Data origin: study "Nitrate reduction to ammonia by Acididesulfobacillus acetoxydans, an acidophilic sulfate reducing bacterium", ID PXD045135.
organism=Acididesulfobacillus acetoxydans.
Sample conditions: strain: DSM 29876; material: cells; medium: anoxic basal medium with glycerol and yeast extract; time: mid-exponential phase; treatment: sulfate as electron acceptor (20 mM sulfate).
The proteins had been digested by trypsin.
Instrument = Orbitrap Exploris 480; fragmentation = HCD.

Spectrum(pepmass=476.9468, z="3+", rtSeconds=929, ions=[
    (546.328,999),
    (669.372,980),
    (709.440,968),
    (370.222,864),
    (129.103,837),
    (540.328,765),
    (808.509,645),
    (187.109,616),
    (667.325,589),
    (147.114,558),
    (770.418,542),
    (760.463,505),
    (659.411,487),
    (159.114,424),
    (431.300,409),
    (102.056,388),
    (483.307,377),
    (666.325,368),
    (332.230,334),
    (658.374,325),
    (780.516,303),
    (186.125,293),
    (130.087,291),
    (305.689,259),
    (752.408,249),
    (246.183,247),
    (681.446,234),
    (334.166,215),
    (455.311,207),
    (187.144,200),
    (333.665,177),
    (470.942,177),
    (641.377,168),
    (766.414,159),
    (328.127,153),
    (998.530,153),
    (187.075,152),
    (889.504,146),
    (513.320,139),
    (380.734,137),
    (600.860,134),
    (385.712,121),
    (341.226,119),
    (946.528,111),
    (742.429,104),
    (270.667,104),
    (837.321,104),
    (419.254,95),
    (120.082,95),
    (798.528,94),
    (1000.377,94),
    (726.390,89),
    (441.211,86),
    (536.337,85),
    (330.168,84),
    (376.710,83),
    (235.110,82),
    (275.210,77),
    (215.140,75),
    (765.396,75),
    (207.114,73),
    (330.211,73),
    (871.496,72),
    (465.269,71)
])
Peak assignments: 546.328: y5 | 669.372: b6 | 370.222: b3 | 129.103: y1-H2O | 540.328: b5 | 147.114: y1 | 770.418: b7 | 760.463: y7 | 659.411: y6 | 431.300: y4 | 102.056: imm E | 483.307: b4 | 332.230: y3 | 186.125: GK internal | 130.087: y1-NH3 | 752.408: b7-H2O | 455.311: a4 | 187.144: TL-CO internal | 470.942: precursor-H2O^3 | 641.377: a6 | 998.530: b9 | 889.504: y8 | 380.734: y7^2 | 385.712: b7^2 | 946.528: y9 | 742.429: a7 | 270.667: b5^2 | 330.168: TLD internal | 376.710: b7-H2O^2 | 275.210: y2 | 215.140: TL internal | 330.211: y6^2 | 871.496: y8-H2O
Likeliest peptide: RVNLGETLDVGKK
P(correct): 99%
Modified residues: none
Chemical formula: C61H109N19O20
Calculated monoisotopic mass: 1427.8096 Da
Protein: Dihydroprymidine dehydrogenase domain II, 4Fe-4S cluster (DEACI_4127, A0A8S0WRH5)
Residues: 370-382
Organism: Acididesulfobacillus acetoxydans
Observed mass: 1427.819 Da
Residues whose order the peaks leave open: R1-N3
Likely interfering peptide: SVVPQLHGD, 2+, precursor 476.25. Ions: 187.109: b2 | 328.127: y3 | 441.211: y4 | 666.325: y6 | 765.396: y7